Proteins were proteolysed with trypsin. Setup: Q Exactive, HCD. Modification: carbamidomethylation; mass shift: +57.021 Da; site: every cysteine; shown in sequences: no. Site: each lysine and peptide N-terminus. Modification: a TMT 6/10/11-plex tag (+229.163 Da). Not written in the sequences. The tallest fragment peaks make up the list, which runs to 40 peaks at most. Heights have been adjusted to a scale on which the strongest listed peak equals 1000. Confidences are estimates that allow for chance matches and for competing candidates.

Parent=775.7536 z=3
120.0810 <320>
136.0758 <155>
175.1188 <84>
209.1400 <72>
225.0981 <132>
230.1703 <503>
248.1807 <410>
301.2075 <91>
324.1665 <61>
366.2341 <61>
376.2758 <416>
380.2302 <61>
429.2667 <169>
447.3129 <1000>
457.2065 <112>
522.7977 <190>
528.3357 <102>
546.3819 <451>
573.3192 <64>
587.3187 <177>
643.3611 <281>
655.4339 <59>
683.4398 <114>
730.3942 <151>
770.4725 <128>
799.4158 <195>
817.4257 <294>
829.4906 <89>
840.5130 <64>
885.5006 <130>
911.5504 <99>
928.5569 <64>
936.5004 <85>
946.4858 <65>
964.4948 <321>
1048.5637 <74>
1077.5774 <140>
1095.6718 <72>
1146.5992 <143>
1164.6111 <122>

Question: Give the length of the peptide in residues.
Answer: Residue count: 17.

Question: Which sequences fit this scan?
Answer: AQVDSSFLSLYDSHVAK
Certainty: high

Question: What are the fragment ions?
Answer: {"447.31": "y2+", "230.17": "whole tag", "546.38": "y3+", "376.28": "y1+", "964.49": "b7+", "120.08": "imm. F", "817.43": "b6+", "643.36": "b4+", "799.42": "b6-H2O+", "429.27": "b2+", "136.08": "imm. Y", "730.39": "b5+", "1146.60": "b9-H2O+", "1077.58": "b8+", "225.10": "internal SH", "885.50": "y6+", "770.47": "y5+", "1164.61": "b9+", "683.44": "y4+", "528.34": "b3+", "301.21": "b1+", "936.50": "a7+", "1048.56": "y7+", "946.49": "b7-H2O+", "324.17": "internal SHV"}

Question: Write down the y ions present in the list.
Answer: y1, y2, y3, y4, y5, y6 and y7.

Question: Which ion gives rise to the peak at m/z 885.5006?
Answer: m/z 885.5006 is y6+: the last 6 residues (DSHVAK), charge 1+.

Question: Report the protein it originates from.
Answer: Armadillo repeat-containing protein 10 (ARMC10, Q8N2F6), residues 258 to 274.

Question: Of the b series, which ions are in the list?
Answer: b1, b2, b3, b4, b5, b6, b7, b8 and b9.